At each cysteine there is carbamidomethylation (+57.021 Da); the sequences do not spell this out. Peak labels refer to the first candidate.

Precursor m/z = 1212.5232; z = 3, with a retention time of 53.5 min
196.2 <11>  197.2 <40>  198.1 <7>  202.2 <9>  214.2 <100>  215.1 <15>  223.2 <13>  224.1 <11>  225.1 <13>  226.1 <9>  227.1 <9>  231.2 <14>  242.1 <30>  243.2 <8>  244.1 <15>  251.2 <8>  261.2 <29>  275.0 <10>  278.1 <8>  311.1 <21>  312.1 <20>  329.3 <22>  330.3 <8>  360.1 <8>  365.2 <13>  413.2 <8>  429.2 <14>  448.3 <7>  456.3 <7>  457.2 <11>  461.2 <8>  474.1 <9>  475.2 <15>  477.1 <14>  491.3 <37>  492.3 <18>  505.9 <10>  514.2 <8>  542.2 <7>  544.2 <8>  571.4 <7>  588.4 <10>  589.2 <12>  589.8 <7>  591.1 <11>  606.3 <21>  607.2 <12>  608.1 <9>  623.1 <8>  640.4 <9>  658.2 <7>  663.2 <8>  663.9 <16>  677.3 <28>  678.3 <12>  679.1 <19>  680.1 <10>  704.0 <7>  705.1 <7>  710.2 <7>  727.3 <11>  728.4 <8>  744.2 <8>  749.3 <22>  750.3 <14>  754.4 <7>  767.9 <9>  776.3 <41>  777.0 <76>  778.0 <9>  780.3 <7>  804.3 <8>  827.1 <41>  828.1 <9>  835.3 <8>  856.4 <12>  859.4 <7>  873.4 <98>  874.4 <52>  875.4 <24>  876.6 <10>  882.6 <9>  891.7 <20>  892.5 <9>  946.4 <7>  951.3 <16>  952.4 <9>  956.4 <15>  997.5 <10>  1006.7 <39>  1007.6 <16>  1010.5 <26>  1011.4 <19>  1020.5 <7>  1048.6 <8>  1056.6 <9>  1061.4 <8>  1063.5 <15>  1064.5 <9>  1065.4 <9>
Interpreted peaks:
* 261.2 = y2+
* 491.3 = y4+
* 677.3 = y6+
* 776.3 = y7+
* 873.4 = y8+
* 1010.5 = y9+
* 505.9 = y9++
* 827.1 = y15++
* 891.7 = y16++
* 1006.7 = y18++
* 242.1 = b2+
* 329.3 = b3+
* 856.4 = y8-NH3+
* 749.3 = b6-NH3+
* 1063.5 = b9-H2O+
* 214.2 = a2+
* 606.3 = y5+ or b5+
* 678.3 = y6+ isotope
* 874.4 = y8+ isotope
* 1011.4 = y9+ isotope
* 1064.5 = b9-H2O+ isotope
Proposed sequence: QISYNCSDLDQSNVTEETPEGEEHPVADTENK (good)
PTMs: only the fixed ones; Theoretical neutral mass: 3634.5489 Da; Intensity explained: 43%; Bond coverage: 11 of 31; From protein: SERPINE1 mRNA-binding protein 1 (Serbp1, Q9CY58); Order not shown by the fragments: Q1-I2, Y4-V14, T15-E16, T18-E23, A27-D28, T29-E30, N31-K32

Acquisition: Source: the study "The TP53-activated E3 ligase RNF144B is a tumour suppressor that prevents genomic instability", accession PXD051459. The biological material was derived from Mus musculus. Recorded for this sample: material: oncogene-expressing (E1A, HRas G12V) mouse embryonic fibroblasts; genotype: Rnf144b knockdown (shRNA); medium: DMEM with 10% FBS. Digest: trypsin. Instrument: Orbitrap Eclipse; fragmentation: HCD. Fragment m/z values are accurate only to about 0.5.